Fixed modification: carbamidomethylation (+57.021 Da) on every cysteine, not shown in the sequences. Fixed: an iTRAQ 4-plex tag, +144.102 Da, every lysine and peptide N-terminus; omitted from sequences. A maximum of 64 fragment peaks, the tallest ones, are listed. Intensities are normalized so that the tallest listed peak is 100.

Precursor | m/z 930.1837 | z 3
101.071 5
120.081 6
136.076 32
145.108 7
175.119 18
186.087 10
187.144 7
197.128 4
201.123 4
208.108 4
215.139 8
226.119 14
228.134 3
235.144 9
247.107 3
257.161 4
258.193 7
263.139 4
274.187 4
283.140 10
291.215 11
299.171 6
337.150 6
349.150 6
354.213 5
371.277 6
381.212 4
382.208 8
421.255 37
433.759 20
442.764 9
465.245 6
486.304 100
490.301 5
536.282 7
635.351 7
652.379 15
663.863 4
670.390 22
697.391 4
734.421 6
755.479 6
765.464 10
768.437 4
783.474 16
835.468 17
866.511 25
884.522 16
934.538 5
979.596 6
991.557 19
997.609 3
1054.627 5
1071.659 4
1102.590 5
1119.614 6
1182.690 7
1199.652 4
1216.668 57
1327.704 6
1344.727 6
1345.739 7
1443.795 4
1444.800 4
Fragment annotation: y1 (175.12), y2 (274.19), y3 (421.26), y4 (536.28), y5 (635.35), y6 (734.42), y7 (835.47), y8 (934.54), y9 (991.56), y10 (1119.61), y11 (1216.67), y12 (1344.73), y13 (1443.80), b1 (258.19), b2 (371.28), b3 (486.30), b5 (670.39), b6 (783.47), b7 (884.52), b8 (997.61), b9 (1054.63), b10 (1182.69), b11 (1345.74), y2-NH3 (257.16), y10-NH3 (1102.59), y11-NH3 (1199.65), y12-NH3 (1327.70), y12-H2O²⁺ (663.86), b5-H2O (652.38), b6-H2O (765.46), b7-H2O (866.51), b8-H2O (979.60), a6 (755.48), internal GQ (186.09), internal IT-CO (187.14), internal IT-H2O (197.13), internal SI (201.12), internal IT (215.14), internal QP (226.12), internal VQ (228.13), internal YV-CO (235.14), internal YV (263.14), internal PQG (283.14), internal LGQ (299.17), internal GQY (349.15), internal PQGV (382.21), immonium Q (101.07), immonium F (120.08), immonium Y (136.08), intact tag (145.11), y13 M+1 (1444.80)
Candidates:
1) LLDPSITLGQYVQPQGVTVVDFVR, 0.99
Formula: C125[13C]3H206N31[15N]O37
Precursor error: +0.0 ppm
Share of listed intensity explained: 88%
Backbone bonds with an ion: 22 of 23
Source protein: Elongation factor Ts, mitochondrial (Tsfm, Q9CZR8)
Species: Mus musculus
Measured neutral mass: 2787.529 Da
Specificity: one end was not made by the enzyme
Residues whose order the peaks leave open: P4-S5

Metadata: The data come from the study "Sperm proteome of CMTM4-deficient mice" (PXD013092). Species sampled: Mus musculus. Recorded for this sample: material: sperm; itraq mix: Cmtm4 knockout and wild type. Proteins were subjected to digestion with trypsin. Note that the instrument was Q Exactive.